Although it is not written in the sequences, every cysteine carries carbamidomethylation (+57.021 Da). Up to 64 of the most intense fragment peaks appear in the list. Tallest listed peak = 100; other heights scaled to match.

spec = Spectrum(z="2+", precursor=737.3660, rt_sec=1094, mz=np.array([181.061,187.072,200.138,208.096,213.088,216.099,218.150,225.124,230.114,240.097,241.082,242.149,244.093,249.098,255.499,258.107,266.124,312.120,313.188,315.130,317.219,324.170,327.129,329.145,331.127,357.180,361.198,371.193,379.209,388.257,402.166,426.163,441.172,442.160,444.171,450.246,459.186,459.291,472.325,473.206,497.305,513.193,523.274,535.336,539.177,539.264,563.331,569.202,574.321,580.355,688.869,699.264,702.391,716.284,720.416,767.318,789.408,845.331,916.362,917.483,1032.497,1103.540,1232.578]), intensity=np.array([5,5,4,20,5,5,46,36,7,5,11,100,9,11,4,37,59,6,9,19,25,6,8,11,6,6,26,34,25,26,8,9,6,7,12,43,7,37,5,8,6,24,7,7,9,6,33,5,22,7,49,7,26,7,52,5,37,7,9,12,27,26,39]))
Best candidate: IQEADQSQDAAVAK
Est. probability: 99%
Modified residues: none
Mass error: +4.6 ppm
Source protein: Uncharacterized protein (LMXM_08_29_0150, E9AM64)
Location: 428-441
Species: Leishmania mexicana
Residues whose order the peaks leave open: I1-Q2, S7-Q8, A13-K14
Fragment annotation: 187.072 (internal AD); 200.138 (y2-H2O); 216.099 (internal QS); 218.150 (y2); 225.124 (b2-NH3); 230.114 (internal QE-CO); 240.097 (internal QE-H2O); 242.149 (b2); 244.093 (internal DQ); 258.107 (internal QE); 313.188 (internal AAVA); 315.130 (internal ADQ); 317.219 (y3); 329.145 (internal QEA); 331.127 (internal DQS); 357.180 (internal DAAV); 371.193 (b3); 388.257 (y4); 402.166 (internal ADQS); 444.171 (internal QEAD); 459.186 (internal DQSQ); 459.291 (y5); 574.321 (y6); 789.408 (y8); 917.483 (y9); 1032.497 (y10); 1103.540 (y11); 1232.578 (y12)

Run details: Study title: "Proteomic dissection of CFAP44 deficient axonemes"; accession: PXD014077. The sample derives from Leishmania mexicana MHOM/GT/2001/U1103. Cleaved with trypsin. Instrument: Q Exactive, HCD.